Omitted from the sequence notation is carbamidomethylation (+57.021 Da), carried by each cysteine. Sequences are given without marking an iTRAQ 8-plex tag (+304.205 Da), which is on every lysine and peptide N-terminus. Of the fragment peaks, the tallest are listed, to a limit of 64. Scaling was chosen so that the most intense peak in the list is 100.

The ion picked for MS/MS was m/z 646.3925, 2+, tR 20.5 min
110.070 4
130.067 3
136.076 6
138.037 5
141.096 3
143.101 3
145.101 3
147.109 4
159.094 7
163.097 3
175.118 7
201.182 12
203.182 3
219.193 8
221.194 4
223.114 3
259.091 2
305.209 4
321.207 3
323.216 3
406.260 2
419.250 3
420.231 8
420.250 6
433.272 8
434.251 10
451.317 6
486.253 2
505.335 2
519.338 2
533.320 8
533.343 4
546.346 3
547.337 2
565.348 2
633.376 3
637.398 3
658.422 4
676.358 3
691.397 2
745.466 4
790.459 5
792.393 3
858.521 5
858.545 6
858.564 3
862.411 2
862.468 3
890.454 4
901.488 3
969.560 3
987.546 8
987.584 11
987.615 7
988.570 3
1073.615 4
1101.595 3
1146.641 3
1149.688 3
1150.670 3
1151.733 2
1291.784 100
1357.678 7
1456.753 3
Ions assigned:
- 175.118: y1 +R
- 658.422: y6
- 745.466: y7 +S
- 858.545: y8 +L
- 434.251: b1 +E
- 547.337: b2 +L
- 691.397: b4 +SG
- 790.459: b5 +V
- 321.207: y6-NH3++
- 406.260: a1
- 519.338: a2
- 637.398: parent-H2O++
- 1291.784: parent
First choice: ELSGVILTR
Match confidence: very likely, 90%
Next best: nothing close
Monoisotopic mass: 1290.7814 Da
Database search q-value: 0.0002
Measured neutral mass: 1290.770 Da

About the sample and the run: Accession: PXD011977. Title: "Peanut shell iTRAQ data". Organism of origin: Arachis hypogaea. For digestion, trypsin was used. The mass spectrometer used for acquisition was TripleTOF 5600.